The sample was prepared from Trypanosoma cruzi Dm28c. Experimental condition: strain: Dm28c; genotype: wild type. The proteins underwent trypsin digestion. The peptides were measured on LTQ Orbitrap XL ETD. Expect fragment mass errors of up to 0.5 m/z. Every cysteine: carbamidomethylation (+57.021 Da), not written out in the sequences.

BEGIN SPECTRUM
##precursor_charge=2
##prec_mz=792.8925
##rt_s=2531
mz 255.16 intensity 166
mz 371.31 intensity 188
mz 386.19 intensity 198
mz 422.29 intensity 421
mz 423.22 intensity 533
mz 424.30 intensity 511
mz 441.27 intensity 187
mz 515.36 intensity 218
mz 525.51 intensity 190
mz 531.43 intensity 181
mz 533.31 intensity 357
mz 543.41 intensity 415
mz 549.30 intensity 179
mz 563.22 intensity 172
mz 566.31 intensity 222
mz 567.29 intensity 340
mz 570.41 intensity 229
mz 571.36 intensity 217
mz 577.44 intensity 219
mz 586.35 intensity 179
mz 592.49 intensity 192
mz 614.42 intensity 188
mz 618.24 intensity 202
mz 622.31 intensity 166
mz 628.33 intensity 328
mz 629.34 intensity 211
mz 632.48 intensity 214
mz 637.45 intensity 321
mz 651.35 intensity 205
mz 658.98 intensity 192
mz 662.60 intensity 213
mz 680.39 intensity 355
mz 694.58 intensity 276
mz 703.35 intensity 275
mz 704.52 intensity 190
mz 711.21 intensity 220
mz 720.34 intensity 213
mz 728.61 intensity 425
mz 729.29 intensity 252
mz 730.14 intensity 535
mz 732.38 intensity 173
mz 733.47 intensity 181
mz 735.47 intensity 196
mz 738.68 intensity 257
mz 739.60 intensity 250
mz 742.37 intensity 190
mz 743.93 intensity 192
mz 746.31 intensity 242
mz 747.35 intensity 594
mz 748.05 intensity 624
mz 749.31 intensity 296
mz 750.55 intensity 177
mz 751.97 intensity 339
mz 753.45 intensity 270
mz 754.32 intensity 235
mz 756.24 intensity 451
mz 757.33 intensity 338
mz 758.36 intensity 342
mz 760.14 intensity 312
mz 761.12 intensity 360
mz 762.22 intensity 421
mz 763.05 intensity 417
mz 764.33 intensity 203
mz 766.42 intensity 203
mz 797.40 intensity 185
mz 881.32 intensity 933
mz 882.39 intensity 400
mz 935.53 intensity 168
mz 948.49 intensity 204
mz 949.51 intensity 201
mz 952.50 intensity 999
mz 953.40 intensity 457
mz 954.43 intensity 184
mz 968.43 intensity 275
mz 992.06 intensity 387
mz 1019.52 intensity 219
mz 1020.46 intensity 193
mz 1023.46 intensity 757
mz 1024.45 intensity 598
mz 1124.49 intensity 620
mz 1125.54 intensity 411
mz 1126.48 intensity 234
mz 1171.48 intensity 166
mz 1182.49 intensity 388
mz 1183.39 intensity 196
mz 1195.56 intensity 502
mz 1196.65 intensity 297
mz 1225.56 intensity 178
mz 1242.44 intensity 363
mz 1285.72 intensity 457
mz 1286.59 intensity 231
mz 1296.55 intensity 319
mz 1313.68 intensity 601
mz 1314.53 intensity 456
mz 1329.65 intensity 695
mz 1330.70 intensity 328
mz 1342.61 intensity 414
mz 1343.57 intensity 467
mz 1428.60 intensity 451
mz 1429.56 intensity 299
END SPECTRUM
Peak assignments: 515.36 is y5 | 628.33 is y6 +L | 948.49 is y8 +CC | 1019.52 is y9 +A | 1182.49 is y10 +Y | 1329.65 is y11 +F | 1428.60 is y12 +V | 566.31 is b4 | 637.45 is b5 +A | 797.40 is b6 +C | 1171.48 is b9 +CLT | 1242.44 is b10 +A | 1313.68 is b11 +A | 255.16 is y2-17 | 386.19 is b3-17 | 549.30 is b4-17 | 1225.56 is b10-17 | 1183.39 is y10 isotope | 1314.53 is b11 isotope | 1330.70 is y11 isotope | 1429.56 is y12 isotope
Peptide: RVFYACCLTAAPR
Confidence in the match: 90%
Also possible: -
Formula: C69H109N21O18S2
Intensity explained: 20%
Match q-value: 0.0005
From protein: Elongation factor 2 (TCDM_01229, V5DRS6)